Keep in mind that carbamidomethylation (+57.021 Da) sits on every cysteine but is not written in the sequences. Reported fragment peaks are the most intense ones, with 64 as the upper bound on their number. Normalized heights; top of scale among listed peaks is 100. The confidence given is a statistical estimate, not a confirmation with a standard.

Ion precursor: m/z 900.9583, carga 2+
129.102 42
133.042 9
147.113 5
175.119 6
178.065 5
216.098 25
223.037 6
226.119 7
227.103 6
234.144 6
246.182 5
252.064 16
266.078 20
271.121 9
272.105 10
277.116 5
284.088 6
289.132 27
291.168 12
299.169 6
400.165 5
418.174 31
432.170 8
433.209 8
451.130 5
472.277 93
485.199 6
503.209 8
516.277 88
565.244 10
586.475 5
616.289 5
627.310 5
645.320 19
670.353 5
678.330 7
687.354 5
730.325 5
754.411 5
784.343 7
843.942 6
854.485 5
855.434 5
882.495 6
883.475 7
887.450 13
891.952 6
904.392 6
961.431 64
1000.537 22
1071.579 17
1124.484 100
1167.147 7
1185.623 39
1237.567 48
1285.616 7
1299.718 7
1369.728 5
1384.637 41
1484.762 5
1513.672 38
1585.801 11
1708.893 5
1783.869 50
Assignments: 147.113 (y1), 234.144 (y2), 291.168 (y3), 516.277 (y5), 645.320 (y6), 887.450 (y8), 1000.537 (y9), 1071.579 (y10), 1185.623 (y11), 1369.728 (y13), 1484.762 (y14), 1585.801 (y15), 843.942 (y16²⁺), 216.098 (b2), 432.170 (b4), 503.209 (b5), 616.289 (b6), 730.325 (b7), 1285.616 (b12), 129.102 (y1-H2O), 627.310 (y6-H2O), 485.199 (b5-H2O), 784.343 (b8-NH3), 891.952 (p-H2O²⁺), 299.169 (ALN internal)
Possible sequences:
- NTTDALNALNKEPQGSK [0.99]
Molecular formula: C74H125N23O29
Calculated monoisotopic mass: 1799.9014 Da
Error: +0.4 ppm
Intensity explained: 35%
Bond coverage: 14 of 16
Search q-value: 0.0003
From protein: Mo25-like protein (NEMVEDRAFT_v1g185991, A7S5R7)
Position in protein: 17-33

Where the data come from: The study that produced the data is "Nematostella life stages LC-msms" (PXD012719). The analysed material came from Nematostella vectensis. Cleaved with trypsin. The mass spectrometer used for acquisition was Q Exactive. Processing: isotope clusters collapsed and converted to charge 1; other peaks left as measured.